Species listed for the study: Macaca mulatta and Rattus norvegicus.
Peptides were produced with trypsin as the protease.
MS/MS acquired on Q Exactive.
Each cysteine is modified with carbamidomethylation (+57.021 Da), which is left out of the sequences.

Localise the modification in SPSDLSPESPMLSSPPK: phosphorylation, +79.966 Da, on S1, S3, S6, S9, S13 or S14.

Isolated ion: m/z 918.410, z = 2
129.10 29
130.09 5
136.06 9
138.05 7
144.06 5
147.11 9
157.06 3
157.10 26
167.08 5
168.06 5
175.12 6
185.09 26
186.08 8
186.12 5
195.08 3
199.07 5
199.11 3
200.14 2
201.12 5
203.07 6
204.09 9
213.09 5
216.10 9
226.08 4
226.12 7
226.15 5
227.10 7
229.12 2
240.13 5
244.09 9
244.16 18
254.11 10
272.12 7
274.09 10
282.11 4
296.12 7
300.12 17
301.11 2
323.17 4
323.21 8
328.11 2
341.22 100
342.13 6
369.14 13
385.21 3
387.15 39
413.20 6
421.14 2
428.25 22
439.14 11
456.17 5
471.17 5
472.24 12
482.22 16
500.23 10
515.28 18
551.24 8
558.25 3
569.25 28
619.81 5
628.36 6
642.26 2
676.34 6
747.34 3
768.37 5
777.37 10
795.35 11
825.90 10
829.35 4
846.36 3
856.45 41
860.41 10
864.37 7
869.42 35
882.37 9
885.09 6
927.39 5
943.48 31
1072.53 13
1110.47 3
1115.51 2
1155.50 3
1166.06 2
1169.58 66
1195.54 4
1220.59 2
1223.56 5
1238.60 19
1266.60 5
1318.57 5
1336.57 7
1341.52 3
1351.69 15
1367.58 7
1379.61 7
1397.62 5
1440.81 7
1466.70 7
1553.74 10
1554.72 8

With the modification at S6, the peptide reads SPSDLS(+79.97)PESPMLSSPPK. S6, not S3, is consistent with b4 at 387.15, b5 at 500.23 and y12 at 1336.57. The observation of y9 at 943.48, y10 at 1072.53 and y11 at 1169.58 is consistent with S6 and inconsistent with S9. Putting the modification on S6 matches b2 at 185.09, b4 at 387.15 and b5 at 500.23; putting it on S1 does not.

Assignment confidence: 99%
Explained peaks:
147.11  y1
244.16  y2
341.22  y3
428.25  y4
515.28  y5
628.36  y6
856.45  y8
943.48  y9
1072.53  y10
1169.58  y11
1336.57  y12
185.09  b2
272.12  b3
387.15  b4
500.23  b5
129.10  y1-H2O
130.09  y1-NH3
226.15  y2-H2O
323.21  y3-H2O
1238.60  y12-H3PO4
1318.57  y12-H2O
619.81  y12-H3PO4 2+
1351.69  y13-H3PO4
676.34  y13-H3PO4 2+
1466.70  y14-H3PO4
1553.74  y15-H3PO4
825.90  y16-H3PO4 2+
167.08  b2-H2O
254.11  b3-H2O
369.14  b4-H2O
482.22  b5-H2O
569.25  b6-H3PO4
795.35  b8-H3PO4
882.37  b9-H3PO4
1110.47  b11-H3PO4
1223.56  b12-H3PO4
1397.62  b14-H3PO4
157.10  a2
472.24  a5
869.42  parent-H3PO4 2+
199.11  int(PE-CO)
201.12  int(LS)
203.07  int(SD)
227.10  int(PE)
229.12  int(DL)
282.11  int(PSD-H2O)
300.12  int(PSD)
385.21  int(LSSP)
413.20  int(PSDL)